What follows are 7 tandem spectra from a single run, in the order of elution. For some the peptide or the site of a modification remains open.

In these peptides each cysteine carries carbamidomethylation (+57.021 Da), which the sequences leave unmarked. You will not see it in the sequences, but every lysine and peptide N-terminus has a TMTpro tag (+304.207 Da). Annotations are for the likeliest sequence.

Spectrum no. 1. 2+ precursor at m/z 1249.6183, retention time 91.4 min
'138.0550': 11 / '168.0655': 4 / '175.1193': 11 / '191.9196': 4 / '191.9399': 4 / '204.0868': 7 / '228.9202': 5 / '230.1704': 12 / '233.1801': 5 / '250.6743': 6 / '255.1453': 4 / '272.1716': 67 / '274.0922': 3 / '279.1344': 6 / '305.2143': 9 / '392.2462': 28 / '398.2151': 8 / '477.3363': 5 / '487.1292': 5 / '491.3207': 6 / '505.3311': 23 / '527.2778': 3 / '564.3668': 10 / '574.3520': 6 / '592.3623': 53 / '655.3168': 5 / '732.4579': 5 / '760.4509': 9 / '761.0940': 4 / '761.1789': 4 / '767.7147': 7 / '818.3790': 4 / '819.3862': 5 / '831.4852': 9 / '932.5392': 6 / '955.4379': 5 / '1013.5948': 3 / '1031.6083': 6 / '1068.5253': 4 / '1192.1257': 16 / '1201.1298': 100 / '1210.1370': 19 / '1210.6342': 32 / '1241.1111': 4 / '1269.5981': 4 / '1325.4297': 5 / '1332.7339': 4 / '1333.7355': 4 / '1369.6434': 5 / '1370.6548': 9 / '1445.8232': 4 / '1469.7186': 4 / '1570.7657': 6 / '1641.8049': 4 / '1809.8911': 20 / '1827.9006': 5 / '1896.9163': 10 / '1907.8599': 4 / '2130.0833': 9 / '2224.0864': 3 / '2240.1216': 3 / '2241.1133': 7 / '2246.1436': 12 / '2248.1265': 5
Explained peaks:
175.1193 → y1
255.1453 → y2-NH3
272.1716 → y2
305.2143 → intact tag
392.2462 → b1
398.2151 → y4-H3PO4
477.3363 → a2
505.3311 → b2
564.3668 → a3
574.3520 → b3-H2O
592.3623 → b3
655.3168 → y6-H3PO4
732.4579 → a5
760.4509 → b5
818.3790 → y7-H3PO4
831.4852 → b6
932.5392 → b7
955.4379 → y8-H3PO4
1013.5948 → b8-H2O
1031.6083 → b8
1068.5253 → y9-H3PO4
1241.1111 → precursor-NH3²⁺
1332.7339 → b11
1333.7355 → b11 M+1
1369.6434 → y12-H3PO4
1445.8232 → b12
Plausible peptides:
  SLSPAATVTAELHYEQGS(ph)PR - 99%
Molecular formula: C99[13C]7H170N27[15N]2O38P; Intensity explained: 44%; Observed mass: 2497.222 Da; Order not fixed by the main ion series: P4-A5, T9-E11, H13-S18

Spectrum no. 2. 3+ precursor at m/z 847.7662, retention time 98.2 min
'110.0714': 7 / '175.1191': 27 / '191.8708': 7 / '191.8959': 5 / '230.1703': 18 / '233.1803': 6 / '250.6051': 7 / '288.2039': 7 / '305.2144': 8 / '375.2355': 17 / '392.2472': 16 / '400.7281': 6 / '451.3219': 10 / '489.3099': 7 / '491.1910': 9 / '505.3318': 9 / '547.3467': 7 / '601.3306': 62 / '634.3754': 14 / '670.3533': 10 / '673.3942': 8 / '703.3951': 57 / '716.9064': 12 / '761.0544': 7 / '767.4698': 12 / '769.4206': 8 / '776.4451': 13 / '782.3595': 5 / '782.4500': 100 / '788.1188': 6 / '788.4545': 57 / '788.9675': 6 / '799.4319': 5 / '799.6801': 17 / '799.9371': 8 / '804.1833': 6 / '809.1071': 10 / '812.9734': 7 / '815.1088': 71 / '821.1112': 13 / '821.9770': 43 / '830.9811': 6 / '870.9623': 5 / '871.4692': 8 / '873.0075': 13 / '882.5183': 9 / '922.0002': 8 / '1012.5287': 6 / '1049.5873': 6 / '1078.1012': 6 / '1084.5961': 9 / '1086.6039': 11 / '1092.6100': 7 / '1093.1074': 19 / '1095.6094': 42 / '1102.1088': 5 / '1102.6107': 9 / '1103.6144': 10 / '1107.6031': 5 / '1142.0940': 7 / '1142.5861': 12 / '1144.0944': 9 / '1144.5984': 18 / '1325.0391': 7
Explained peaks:
175.1191 → y1
288.2039 → y2
305.2144 → intact tag
375.2355 → y3
392.2472 → b1
505.3318 → b2
601.3306 → y5
634.3754 → b3
670.3533 → y6-H3PO4
673.3942 → y10-H3PO4²⁺
703.3951 → b4-H3PO4
716.9064 → y11-H3PO4²⁺
769.4206 → y7-H3PO4
788.9675 → b10-H3PO4²⁺
815.1088 → precursor-H3PO4³⁺
821.9770 → y13-H3PO4²⁺
870.9623 → y13²⁺
871.4692 → y13²⁺ M+1
922.0002 → b12-H3PO4²⁺
Plausible peptides:
  SLES(ph)PLSSGKVS(ph)PESIR - 99%
Molecular formula: C91[13C]14H181N23[15N]4O40P2; Intensity explained: 41%; Observed mass: 2540.277 Da; Order not fixed by the main ion series: P5-S12, P13-E14

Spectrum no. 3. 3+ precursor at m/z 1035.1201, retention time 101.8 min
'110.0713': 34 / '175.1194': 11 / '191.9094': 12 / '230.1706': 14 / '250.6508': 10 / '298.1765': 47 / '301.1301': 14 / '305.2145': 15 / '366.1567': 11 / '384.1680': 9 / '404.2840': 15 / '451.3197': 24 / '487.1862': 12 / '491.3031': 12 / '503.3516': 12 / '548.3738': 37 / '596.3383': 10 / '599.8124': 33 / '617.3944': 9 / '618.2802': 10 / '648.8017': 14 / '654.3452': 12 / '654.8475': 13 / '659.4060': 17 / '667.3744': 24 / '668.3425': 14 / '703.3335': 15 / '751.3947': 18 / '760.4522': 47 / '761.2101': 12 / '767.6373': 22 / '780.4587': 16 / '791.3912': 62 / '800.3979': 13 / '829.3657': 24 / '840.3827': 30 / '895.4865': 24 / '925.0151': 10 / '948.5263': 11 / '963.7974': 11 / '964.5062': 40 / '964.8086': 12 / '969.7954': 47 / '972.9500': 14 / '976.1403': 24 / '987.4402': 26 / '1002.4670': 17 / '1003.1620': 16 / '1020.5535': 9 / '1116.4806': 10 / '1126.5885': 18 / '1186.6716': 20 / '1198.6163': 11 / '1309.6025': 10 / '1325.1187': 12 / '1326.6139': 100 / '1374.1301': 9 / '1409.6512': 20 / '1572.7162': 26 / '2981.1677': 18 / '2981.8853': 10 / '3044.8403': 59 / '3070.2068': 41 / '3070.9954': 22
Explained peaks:
110.0713 → imm(H)
175.1194 → y1
305.2145 → intact tag
596.3383 → b3
599.8124 → b9-H3PO4²⁺
648.8017 → b9²⁺
667.3744 → b4
668.3425 → b10-H3PO4²⁺
780.4587 → b5
829.3657 → y6
840.3827 → b12-H3PO4²⁺
895.4865 → b6
964.5062 → b7-H3PO4
987.4402 → y8
1002.4670 → precursor-H3PO4³⁺
1116.4806 → y9
1198.6163 → b9-H3PO4
1309.6025 → y11-NH3
1326.6139 → y11
1409.6512 → y12-H3PO4
1572.7162 → y13-H3PO4
Plausible peptides:
  GSFALDS(ph)PHHYT(ph)PIEGTPYCFSR - 99%
Molecular formula: C127[13C]7H194N32[15N]2O45P2S; Intensity explained: 38%; Observed mass: 3102.338 Da; Order not fixed by the main ion series: G1-F3, S7-H9, H10-T12, P13-I14, G16-T17, P18-S22

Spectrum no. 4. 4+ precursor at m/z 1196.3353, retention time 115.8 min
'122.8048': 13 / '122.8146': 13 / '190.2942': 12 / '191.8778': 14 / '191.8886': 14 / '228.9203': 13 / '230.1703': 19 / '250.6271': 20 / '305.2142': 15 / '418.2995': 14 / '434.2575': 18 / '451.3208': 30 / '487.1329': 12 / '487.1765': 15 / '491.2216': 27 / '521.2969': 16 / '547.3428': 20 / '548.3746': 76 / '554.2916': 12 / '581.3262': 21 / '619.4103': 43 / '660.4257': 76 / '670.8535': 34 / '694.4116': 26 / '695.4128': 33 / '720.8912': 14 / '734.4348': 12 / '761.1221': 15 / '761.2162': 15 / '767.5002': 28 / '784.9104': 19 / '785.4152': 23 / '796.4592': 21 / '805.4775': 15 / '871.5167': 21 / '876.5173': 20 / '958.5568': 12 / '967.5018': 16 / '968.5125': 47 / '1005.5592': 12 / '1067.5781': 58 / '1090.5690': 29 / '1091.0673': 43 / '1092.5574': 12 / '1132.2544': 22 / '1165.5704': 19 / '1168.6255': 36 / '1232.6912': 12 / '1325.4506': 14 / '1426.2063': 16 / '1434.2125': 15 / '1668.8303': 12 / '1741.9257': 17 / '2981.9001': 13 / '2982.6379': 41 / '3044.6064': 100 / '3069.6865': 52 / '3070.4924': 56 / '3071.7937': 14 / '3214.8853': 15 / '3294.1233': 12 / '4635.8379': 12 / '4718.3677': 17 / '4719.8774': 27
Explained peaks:
305.2142 → intact tag
418.2995 → b1
451.3208 → y1
547.3428 → b2
548.3746 → y2
619.4103 → y3
660.4257 → b3
734.4348 → y4
805.4775 → y5
871.5167 → b5
876.5173 → y6
958.5568 → b6
1005.5592 → y7
1232.6912 → y9
Plausible peptides:
  IELPNST(ph)STEVEMTPSSEASEPVQNGNLSHNIEAADAPK - 35%
  IELPNSTS(ph)TEVEMTPSSEASEPVQNGNLSHNIEAADAPK - 10%
  IELPNSTSTEVEMT(ph)PSSEASEPVQNGNLSHNIEAADAPK - 10%
  IELPNSTSTEVEMTPSSEASEPVQNGNLS(ph)HNIEAADAPK - 5%
The peaks do not settle the modification site.
Observed mass: 4781.312 Da

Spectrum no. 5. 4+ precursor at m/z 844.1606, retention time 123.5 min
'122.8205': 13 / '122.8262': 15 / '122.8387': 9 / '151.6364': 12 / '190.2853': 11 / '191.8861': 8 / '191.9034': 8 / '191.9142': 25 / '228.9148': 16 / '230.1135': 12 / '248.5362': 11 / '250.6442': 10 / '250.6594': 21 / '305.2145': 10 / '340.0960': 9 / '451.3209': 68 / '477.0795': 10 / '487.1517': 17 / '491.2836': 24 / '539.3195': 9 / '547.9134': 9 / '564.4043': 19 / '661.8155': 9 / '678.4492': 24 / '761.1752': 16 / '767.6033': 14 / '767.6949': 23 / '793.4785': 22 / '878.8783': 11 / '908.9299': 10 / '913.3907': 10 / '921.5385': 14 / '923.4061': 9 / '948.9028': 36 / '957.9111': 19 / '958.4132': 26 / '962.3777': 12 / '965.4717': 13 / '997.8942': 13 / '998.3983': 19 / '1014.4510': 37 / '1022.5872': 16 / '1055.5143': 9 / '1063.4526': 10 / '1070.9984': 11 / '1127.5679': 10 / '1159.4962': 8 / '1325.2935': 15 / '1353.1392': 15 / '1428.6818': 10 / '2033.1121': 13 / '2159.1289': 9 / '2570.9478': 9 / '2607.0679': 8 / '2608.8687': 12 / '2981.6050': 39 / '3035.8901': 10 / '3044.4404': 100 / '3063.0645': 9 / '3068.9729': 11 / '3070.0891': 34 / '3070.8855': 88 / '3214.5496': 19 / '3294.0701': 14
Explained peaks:
305.2145 → intact tag
451.3209 → y1
539.3195 → b2
564.4043 → y2
678.4492 → y3
793.4785 → y4
878.8783 → b13-H3PO4²⁺
921.5385 → y5
957.9111 → b15-H3PO4²⁺
958.4132 → b15-H3PO4²⁺ M+1
962.3777 → b14-H2O²⁺
997.8942 → b15-H2O²⁺
998.3983 → b15-NH3²⁺
1014.4510 → b16-H3PO4²⁺
1022.5872 → y6
1063.4526 → b16²⁺
1070.9984 → b17-H3PO4²⁺
Plausible peptides:
  SFPS(ph)RS(ph)PSQGDEDSALILTQDNLK - 40%
  SFPSRS(ph)PS(ph)QGDEDSALILTQDNLK - 35%
  SFPS(ph)RSPS(ph)QGDEDSALILTQDNLK - 10%
The peaks do not settle the modification site.
Observed mass: 3372.613 Da

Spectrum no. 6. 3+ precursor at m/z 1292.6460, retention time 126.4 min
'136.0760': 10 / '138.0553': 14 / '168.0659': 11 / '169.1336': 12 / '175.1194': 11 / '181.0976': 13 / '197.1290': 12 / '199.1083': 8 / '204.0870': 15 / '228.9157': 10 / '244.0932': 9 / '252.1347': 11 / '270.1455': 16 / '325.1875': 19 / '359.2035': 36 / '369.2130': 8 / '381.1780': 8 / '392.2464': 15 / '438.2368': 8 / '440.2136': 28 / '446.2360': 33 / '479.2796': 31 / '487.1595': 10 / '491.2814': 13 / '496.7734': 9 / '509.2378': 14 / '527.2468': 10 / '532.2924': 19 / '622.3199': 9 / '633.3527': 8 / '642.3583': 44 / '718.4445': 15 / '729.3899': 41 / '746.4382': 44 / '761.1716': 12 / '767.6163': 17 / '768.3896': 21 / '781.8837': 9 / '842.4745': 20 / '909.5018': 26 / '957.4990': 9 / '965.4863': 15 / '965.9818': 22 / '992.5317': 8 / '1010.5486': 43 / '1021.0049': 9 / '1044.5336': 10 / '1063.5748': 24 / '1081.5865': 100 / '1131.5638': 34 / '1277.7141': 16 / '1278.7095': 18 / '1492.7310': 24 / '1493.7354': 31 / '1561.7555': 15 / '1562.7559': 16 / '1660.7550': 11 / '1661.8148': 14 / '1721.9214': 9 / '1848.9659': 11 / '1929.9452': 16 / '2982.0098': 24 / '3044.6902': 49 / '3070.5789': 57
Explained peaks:
136.0760 → imm(Y)
169.1336 → int PV-CO
175.1194 → y1
181.0976 → int PT-H2O
197.1290 → int PV
199.1083 → int PT
244.0932 → int QD
252.1347 → int TAP-H2O
270.1455 → int TAP
325.1875 → int PVQ
359.2035 → y3
369.2130 → int TAPV
392.2464 → b1
440.2136 → int PVQD
446.2360 → y4
479.2796 → b2
527.2468 → int PVQDS
633.3527 → b4
642.3583 → y6
718.4445 → a5
729.3899 → y7
746.4382 → b5
842.4745 → y8
909.5018 → b6
957.4990 → y9
965.4863 → y19-H3PO4²⁺
965.9818 → y19-H3PO4²⁺ M+1
992.5317 → b7-H2O
1010.5486 → b7
1044.5336 → y10
1063.5748 → b8-H2O
1081.5865 → b8
1131.5638 → y11
1277.7141 → b10
1278.7095 → b10 M+1
1492.7310 → y14
1493.7354 → y14 M+1
1561.7555 → y15-H3PO4
1562.7559 → y15-H3PO4 M+1
1848.9659 → b15
1929.9452 → y19-H3PO4
Plausible peptides:
  SSPGLYTAPVQDSLQPTAVS(ph)PTYSSDISPVSPSR - 95%
Molecular formula: C160[13C]7H265N40[15N]2O61P; Intensity explained: 71%; Observed mass: 3874.916 Da; Order not fixed by the main ion series: P3-G4, P9-V10, Q11-Q15, P16-S20, P21-Y23, P29-V30, P32-S33

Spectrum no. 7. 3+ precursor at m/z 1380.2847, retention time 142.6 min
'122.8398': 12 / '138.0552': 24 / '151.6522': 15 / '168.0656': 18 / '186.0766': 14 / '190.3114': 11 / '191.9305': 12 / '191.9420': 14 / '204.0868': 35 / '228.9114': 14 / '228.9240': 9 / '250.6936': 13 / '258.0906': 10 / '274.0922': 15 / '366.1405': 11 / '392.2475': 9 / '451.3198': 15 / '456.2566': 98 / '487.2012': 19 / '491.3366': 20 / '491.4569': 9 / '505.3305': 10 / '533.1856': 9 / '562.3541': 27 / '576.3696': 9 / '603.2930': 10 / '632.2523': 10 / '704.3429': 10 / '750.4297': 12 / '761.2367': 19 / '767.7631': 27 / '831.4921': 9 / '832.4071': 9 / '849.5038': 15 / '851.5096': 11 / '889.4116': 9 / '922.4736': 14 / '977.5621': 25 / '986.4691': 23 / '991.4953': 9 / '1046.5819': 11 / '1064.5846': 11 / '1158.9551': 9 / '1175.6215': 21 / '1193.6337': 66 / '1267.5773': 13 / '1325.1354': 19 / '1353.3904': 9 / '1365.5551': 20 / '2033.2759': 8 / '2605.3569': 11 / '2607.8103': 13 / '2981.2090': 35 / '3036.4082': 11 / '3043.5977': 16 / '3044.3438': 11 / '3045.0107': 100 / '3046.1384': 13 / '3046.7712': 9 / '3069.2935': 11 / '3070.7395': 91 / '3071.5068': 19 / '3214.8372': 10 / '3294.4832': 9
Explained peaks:
392.2475 → b1
456.2566 → y4
505.3305 → b2
533.1856 → int PCSGM
576.3696 → b3
603.2930 → y5
632.2523 → int PCSGMV
704.3429 → y6
750.4297 → b5
831.4921 → b6-H2O
832.4071 → y7
849.5038 → b6
889.4116 → y8
922.4736 → y9-CH4SO
977.5621 → b7
986.4691 → y9
1046.5819 → b8-H2O
1064.5846 → b8
1175.6215 → b9-H2O
1193.6337 → b9
1267.5773 → y12-H3PO4
1365.5551 → y12
Plausible peptides:
  SIASSVQSEPCSGMVSGIIS(ph)PSDLPDS(ph)PGQTM(ox)PPSR - 40%
  SIASSVQSEPCSGMVSGIISPS(ph)DLPDS(ph)PGQTM(ox)PPSR - 15%
  SIASSVQSEPCS(ph)GMVSGIISPSDLPDS(ph)PGQTM(ox)PPSR - 15%
  SIASSVQSEPCSGMVS(ph)GIISPSDLPDS(ph)PGQTM(ox)PPSR - 15%
The peaks do not settle the modification site.
Observed mass: 4137.832 Da

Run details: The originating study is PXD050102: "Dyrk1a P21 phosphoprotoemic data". Sampled organism(s): Mus musculus. Recorded for this sample: material: whole brain; time: postnatal day 21; extract: phosphopeptide immunoaffinity enrichment. Peptides were generated by digestion with trypsin. MS instrument: Orbitrap Fusion | fragmentation: HCD.